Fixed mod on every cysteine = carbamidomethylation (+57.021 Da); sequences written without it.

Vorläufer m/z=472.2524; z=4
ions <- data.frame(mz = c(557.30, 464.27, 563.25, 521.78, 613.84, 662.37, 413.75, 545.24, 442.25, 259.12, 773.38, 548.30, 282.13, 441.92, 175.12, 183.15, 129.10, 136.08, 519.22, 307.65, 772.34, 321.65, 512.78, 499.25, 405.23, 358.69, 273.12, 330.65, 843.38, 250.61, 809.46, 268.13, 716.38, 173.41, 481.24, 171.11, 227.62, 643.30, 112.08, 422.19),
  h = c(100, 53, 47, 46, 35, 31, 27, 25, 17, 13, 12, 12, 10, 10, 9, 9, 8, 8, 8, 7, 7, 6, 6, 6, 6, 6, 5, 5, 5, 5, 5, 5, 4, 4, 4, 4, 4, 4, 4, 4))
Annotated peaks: y1 175.12, b5-H2O++ 273.12, b5++ 282.13, b6-H2O++ 321.65, b6++ 330.65, y7-NH3++ 405.23, y7++ 413.75, y12+++ 441.92, y8++ 464.27, b5-CH4SO 499.25, y9-H2O++ 512.78, y9++ 521.78, b5-H2O 545.24, y10-H2O++ 548.30, y10++ 557.30, b5 563.25, y11++ 613.84, y12++ 662.37, b7 773.38, y7-NH3 809.46
Suggested sequence: KEM(ox)GTPLADTPTRPVTR - very likely, 90%
Modifications: oxidation on M3 | Molecular formula: C79H136N24O27S | Theoretical neutral mass: 1884.9727 Da | Precursor mass error: +4.1 ppm | Protein: Dihydropyrimidinase-related protein 5 (DPYSL5, Q9BPU6) | Location: 505-521

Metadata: The specimen is from Homo sapiens. The digestion used trypsin. Instrument: Orbitrap Fusion; fragmentation: HCD.